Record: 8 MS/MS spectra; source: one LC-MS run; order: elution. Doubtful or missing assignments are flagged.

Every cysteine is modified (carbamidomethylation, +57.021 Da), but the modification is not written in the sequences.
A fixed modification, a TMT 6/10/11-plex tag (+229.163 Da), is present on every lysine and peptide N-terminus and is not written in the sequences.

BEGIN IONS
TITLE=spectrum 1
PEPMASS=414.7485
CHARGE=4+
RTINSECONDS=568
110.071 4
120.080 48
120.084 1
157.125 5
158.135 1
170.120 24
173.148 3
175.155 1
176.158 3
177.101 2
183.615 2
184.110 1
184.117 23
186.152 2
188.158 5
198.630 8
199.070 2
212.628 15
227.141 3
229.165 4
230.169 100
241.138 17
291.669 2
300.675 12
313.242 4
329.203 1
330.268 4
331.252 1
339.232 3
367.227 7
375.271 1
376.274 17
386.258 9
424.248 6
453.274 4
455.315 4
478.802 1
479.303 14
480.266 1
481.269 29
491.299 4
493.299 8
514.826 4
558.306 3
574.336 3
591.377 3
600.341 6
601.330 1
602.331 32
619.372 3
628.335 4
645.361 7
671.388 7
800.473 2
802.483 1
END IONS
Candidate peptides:
1. HGGFKPT(-18.01)DK, 90%
Cleavages seen: 8 of 8 | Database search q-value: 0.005
Assigned peaks: 110.071 immonium H | 120.080 immonium F | 184.117 b(1)²⁺ | 199.070 int. T(-18.01)D | 212.628 b(2)²⁺ | 230.169 tag ion | 241.138 b(3)²⁺ | 329.203 b(5)³⁺ | 339.232 a(1) | 367.227 b(1) | 376.274 y(1) | 424.248 b(2) | 453.274 a(3) | 455.315 int. KP | 481.269 b(3) | 491.299 y(2) | 493.299 b(5)²⁺ | 514.826 y(5)²⁺ | 574.336 y(3) | 600.341 a(4) | 619.372 int. GGFK | 628.335 b(4) | 671.388 y(4)

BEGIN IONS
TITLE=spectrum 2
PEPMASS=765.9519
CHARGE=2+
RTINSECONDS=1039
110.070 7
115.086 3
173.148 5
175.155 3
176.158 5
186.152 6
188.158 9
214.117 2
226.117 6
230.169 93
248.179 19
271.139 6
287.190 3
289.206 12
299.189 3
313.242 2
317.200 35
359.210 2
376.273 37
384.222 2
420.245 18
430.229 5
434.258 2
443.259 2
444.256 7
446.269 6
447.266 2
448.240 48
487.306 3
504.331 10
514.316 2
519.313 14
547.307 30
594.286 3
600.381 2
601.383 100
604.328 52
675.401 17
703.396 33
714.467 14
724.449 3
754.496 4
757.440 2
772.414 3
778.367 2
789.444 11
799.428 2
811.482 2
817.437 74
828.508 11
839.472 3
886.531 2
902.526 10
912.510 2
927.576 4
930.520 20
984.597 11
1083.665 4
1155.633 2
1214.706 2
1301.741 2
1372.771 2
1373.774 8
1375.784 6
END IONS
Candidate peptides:
1. SMVGVNLPQK, 99%
Cleavages seen: 9 of 9 | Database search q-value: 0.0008 | Peptide ends: one end was not made by the enzyme
Assigned peaks: 214.117 int. VN | 226.117 int. PQ | 230.169 tag ion | 271.139 int. GVN | 289.206 a(1) | 317.200 b(1) | 376.273 y(1) | 384.222 int. GVNL | 420.245 a(2) | 430.229 b(2)-H2O | 448.240 b(2) | 487.306 y(2)-NH3 | 504.331 y(2) | 519.313 a(3) | 547.307 b(3) | 601.383 y(3) | 604.328 b(4) | 675.401 a(5) | 703.396 b(5) | 714.467 y(4) | 757.440 precursor-NH3²⁺ | 789.444 a(6) | 799.428 b(6)-H2O | 811.482 y(5)-NH3 | 817.437 b(6) | 828.508 y(5) | 902.526 a(7) | 912.510 b(7)-H2O | 927.576 y(6) | 930.520 b(7) | 984.597 y(7) | 1083.665 y(8) | 1155.633 b(9) | 1214.706 y(9)

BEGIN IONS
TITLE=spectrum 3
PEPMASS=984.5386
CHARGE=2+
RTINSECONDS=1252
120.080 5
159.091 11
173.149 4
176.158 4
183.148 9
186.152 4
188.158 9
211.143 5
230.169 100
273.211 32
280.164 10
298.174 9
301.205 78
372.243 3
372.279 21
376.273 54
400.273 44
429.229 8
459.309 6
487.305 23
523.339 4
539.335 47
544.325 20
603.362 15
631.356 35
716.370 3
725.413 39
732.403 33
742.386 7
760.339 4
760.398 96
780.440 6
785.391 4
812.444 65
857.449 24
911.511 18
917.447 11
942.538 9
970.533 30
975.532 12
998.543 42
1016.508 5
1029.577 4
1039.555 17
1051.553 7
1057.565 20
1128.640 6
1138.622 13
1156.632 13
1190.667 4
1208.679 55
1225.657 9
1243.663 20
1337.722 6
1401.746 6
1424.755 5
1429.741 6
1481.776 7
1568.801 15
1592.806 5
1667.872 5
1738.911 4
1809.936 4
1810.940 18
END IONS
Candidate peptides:
1. AVSGSEPISVSWYK, 99%
Cleavages seen: 13 of 13 | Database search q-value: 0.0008 | Peptide ends: one end was not made by the enzyme
Assigned peaks: 159.091 immonium W | 183.148 int. PI-CO | 211.143 int. PI | 230.169 tag ion | 273.211 a(1) | 280.164 int. PIS-H2O | 298.174 int. PIS | 301.205 b(1) | 372.279 a(2) | 376.273 y(1) | 400.273 b(2) | 459.309 a(3) | 487.305 b(3) | 539.335 y(2) | 544.325 b(4) | 603.362 a(5) | 631.356 b(5) | 725.413 y(3) | 732.403 a(6) | 742.386 b(6)-H2O | 760.398 b(6) | 812.444 y(4) | 857.449 b(7) | 911.511 y(5) | 942.538 a(8) | 970.533 b(8) | 975.532 precursor-H2O²⁺ | 998.543 y(6) | 1029.577 a(9) | 1039.555 b(9)-H2O | 1057.565 b(9) | 1128.640 a(10) | 1138.622 b(10)-H2O | 1156.632 b(10) | 1190.667 y(8)-H2O | 1208.679 y(8) | 1225.657 b(11)-H2O | 1243.663 b(11) | 1337.722 y(9) | 1401.746 a(12) | 1424.755 y(10) | 1429.741 b(12) | 1481.776 y(11) | 1568.801 y(12) | 1592.806 b(13) | 1667.872 y(13)

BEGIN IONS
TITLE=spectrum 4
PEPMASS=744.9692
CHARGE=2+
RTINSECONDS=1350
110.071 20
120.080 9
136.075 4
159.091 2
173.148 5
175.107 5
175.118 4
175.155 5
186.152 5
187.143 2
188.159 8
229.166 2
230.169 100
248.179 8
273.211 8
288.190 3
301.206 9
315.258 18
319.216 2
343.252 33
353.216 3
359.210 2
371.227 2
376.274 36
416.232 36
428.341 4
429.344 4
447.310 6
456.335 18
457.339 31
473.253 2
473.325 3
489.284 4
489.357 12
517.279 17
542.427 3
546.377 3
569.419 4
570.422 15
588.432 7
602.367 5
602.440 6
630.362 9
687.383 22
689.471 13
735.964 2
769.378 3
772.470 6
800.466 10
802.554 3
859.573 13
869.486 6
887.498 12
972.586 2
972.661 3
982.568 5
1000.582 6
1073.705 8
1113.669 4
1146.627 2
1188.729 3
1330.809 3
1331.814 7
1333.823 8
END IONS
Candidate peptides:
1. AN(+0.98)TIGISLIK, 99%
Cleavages seen: 9 of 9 | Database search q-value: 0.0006
Assigned peaks: 230.169 tag ion | 273.211 a(1) | 301.206 b(1) | 371.227 int. IGIS | 376.274 y(1) | 416.232 b(2) | 489.284 a(3) | 489.357 y(2) | 517.279 b(3) | 602.367 a(4) | 602.440 y(3) | 630.362 b(4) | 687.383 b(5) | 689.471 y(4) | 735.964 precursor-H2O²⁺ | 772.470 a(6) | 800.466 b(6) | 802.554 y(5) | 859.573 y(6) | 869.486 b(7)-H2O | 887.498 b(7) | 972.586 a(8) | 972.661 y(7) | 982.568 b(8)-H2O | 1000.582 b(8) | 1073.705 y(8) | 1113.669 b(9) | 1188.729 y(9)

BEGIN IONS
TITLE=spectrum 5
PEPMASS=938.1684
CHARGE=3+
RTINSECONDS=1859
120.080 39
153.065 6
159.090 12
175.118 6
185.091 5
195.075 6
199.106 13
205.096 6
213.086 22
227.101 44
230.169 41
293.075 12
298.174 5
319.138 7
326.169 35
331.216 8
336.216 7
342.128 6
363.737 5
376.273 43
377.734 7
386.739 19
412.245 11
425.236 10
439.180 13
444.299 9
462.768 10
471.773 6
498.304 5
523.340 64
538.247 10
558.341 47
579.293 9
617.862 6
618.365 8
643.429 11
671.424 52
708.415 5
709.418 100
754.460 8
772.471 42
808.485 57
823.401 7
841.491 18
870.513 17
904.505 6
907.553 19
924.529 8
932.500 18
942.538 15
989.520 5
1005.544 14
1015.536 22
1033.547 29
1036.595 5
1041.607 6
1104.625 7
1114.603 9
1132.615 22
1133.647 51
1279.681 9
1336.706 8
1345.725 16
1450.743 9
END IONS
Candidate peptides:
1. TLNLTCTVFGNPDPEVIWFK picked at isotope +3, 95%
Cleavages seen: 14 of 19 | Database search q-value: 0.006
Assigned peaks: 120.080 immonium F | 159.090 immonium W | 185.091 int. PD-CO | 199.106 int. PE-CO | 205.096 int. FG | 213.086 int. PD | 227.101 int. PE | 230.169 tag ion | 319.138 int. FGN | 326.169 int. PEV | 331.216 b(1) | 342.128 int. DPE | 376.273 y(1) | 439.180 int. PDPE | 444.299 b(2) | 523.340 y(2) | 538.247 int. PDPEV | 558.341 b(3) | 643.429 a(4) | 671.424 b(4) | 709.418 y(3) | 754.460 b(5)-H2O | 772.471 b(5) | 904.505 a(6) | 932.500 b(6) | 1015.536 b(7)-H2O | 1033.547 b(7) | 1104.625 a(8) | 1114.603 b(8)-H2O | 1132.615 b(8) | 1279.681 b(9) | 1336.706 b(10) | 1450.743 b(11)

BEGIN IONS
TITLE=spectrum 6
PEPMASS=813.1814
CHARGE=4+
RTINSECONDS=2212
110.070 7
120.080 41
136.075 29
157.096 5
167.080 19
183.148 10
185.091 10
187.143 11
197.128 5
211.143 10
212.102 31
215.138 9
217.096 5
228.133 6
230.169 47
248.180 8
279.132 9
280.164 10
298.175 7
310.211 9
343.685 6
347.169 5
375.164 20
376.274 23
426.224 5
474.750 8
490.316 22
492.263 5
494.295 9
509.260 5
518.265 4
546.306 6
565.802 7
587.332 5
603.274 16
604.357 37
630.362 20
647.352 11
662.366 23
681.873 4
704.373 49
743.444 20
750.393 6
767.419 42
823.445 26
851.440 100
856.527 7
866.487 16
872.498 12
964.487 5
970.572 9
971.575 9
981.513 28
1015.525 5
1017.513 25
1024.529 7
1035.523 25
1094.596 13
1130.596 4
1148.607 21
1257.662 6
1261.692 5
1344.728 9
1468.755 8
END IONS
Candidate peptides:
1. SQTTGFPSLITIFSAPNYLDVYNNK picked at isotope +1, 99%
Cleavages seen: 16 of 24 | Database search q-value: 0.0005
Assigned peaks: 120.080 immonium F | 136.075 immonium Y | 157.096 int. PS-CO | 167.080 int. PS-H2O | 185.091 int. PS | 187.143 int. IT-CO | 197.128 int. IT-H2O | 212.102 int. PN | 215.138 int. IT | 230.169 tag ion | 280.164 int. PSL-H2O | 298.175 int. PSL | 375.164 int. PNY | 376.274 y(1) | 490.316 y(2) | 546.306 b(3) | 587.332 y(3)-NH3 | 603.274 int. PNYLD | 604.357 y(3) | 647.352 b(4) | 704.373 b(5) | 750.393 y(4)-NH3 | 767.419 y(4) | 823.445 a(6) | 851.440 b(6) | 866.487 y(5) | 964.487 y(6)-NH3 | 981.513 y(6) | 1017.513 b(8)-H2O | 1035.523 b(8) | 1094.596 y(7) | 1130.596 b(9)-H2O | 1148.607 b(9) | 1257.662 y(8) | 1261.692 b(10) | 1344.728 b(11)-H2O | 1468.755 y(10)

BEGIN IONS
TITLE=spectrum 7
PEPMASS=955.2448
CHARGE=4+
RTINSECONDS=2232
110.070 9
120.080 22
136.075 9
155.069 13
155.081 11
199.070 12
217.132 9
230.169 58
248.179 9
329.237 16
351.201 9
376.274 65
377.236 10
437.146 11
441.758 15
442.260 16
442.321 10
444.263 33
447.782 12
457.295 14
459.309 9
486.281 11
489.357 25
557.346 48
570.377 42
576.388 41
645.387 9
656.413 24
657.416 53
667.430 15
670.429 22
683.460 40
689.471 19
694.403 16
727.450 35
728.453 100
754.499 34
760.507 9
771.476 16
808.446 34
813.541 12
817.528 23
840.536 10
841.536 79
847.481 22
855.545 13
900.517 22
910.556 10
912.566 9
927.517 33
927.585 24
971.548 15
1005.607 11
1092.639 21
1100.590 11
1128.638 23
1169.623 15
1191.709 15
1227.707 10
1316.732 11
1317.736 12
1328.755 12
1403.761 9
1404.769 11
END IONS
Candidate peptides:
1. DIVLTEAESVGSSAIFECLVSPSTAITTWM(+15.99)K picked at isotope +1, 40%
2. DIVLTEAESVGSSAIFECLVSP(+15.99)STAITTWMK picked at isotope +1, 10%
3. DIVLTEAESVGSSAIFECLVSPSTAITTW(+15.99)MK picked at isotope +1, 5%
Localization is not certain.
Assigned peaks for the first candidate: 120.080 immonium F | 230.169 tag ion | 376.274 y(1) | 459.309 y(2)-CH4SO | 557.346 b(3) | 645.387 y(3)-CH4SO | 670.429 b(4) | 771.476 b(5) | 847.481 y(5)-CH4SO | 900.517 b(6) | 971.548 b(7) | 1100.590 b(8) | 1169.623 b(9)-H2O | 1316.732 y(10)-CH4SO | 1317.736 y(10)-CH4SO isotope | 1403.761 y(11)-CH4SO | 1404.769 y(11)-CH4SO isotope

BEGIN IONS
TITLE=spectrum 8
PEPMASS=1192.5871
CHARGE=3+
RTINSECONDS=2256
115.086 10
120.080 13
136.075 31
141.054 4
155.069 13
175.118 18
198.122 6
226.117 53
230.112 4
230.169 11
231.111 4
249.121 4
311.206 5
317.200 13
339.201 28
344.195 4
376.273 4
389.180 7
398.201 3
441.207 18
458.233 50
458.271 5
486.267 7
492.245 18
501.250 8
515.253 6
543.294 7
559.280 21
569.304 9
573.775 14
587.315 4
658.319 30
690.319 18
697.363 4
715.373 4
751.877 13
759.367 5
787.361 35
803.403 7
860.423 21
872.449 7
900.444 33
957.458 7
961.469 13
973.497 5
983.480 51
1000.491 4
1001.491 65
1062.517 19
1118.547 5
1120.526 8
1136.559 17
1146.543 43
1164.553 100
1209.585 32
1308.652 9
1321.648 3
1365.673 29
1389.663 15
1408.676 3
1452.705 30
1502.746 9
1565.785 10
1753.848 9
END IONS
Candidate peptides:
1. SPEDELTYPQLFTAGMLSGVFTTGIMTPGER picked at isotope +1, 99%
Cleavages seen: 23 of 30 | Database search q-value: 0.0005
Assigned peaks: 120.080 immonium F | 136.075 immonium Y | 175.118 y(1) | 198.122 int. PQ-CO | 226.117 int. PQ | 230.112 int. TAG | 230.169 tag ion | 231.111 int. FT-H2O | 249.121 int. FT | 317.200 b(1) | 339.201 int. PQL | 389.180 int. YPQ | 441.207 y(4)-NH3 | 458.233 y(4) | 486.267 int. PQLF | 543.294 b(3) | 559.280 y(5) | 587.315 int. PQLFT | 658.319 b(4) | 690.319 y(6) | 759.367 a(5) | 787.361 b(5) | 803.403 y(7) | 860.423 y(8) | 872.449 a(6) | 900.444 b(6) | 961.469 y(9) | 973.497 a(7) | 983.480 b(7)-H2O | 1001.491 b(7) | 1062.517 y(10) | 1136.559 a(8) | 1146.543 b(8)-H2O | 1164.553 b(8) | 1209.585 y(11) | 1308.652 y(12) | 1365.673 y(13) | 1389.663 b(10) | 1452.705 y(14) | 1502.746 b(11) | 1565.785 y(15) | 1753.848 y(17)

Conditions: Proteolytic enzyme: trypsin. Which fragmentation method? HCD.